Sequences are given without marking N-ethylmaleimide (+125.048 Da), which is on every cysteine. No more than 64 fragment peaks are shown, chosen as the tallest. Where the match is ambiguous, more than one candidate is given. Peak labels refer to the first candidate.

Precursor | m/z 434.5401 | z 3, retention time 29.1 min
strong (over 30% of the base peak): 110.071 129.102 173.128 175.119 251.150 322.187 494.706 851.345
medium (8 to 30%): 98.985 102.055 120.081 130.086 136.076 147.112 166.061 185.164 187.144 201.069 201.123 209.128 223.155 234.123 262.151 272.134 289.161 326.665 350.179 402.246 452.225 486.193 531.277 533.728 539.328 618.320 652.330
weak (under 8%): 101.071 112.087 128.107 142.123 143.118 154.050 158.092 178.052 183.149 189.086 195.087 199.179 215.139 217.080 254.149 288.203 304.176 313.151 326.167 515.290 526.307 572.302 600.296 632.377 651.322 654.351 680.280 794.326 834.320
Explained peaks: 173.128: a2, 110.071: H immonium, 851.345: y6, 494.706: y7^2, 175.119: y1, 136.076: Y immonium, 289.161: y2, 272.134: y2-NH3, 452.225: y3, 486.193: y7-NH3^2, 201.123: b2, 112.087: R-NH3 immonium, 158.092: y1-NH3, 834.320: y6-NH3, 794.326: y5, 680.280: y4
Best match: SLLHGNCYNR
Reliability: 99%
Chemical formula: C55H84N18O17S | Calculated mass: 1300.5983 Da | Explained intensity: 39% | Bond coverage: 8 of 9 | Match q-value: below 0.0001 | From protein: Carnitine O-palmitoyltransferase 1, muscle isoform (Cpt1b, Q63704) | Residues: 442-451 | Protein's organism: Rattus norvegicus | Neutral mass: 1300.598 Da

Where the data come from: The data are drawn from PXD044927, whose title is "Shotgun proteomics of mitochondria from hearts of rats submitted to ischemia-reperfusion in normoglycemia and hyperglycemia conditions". The biological source of the sample is Rattus norvegicus. Recorded for this sample: material: cardiac mitochondria; treatment: ex vivo ischemia-reperfusion; medium: hyperglycemic Krebs-Henseleit buffer. Digest: trypsin. Acquired on Q Exactive HF.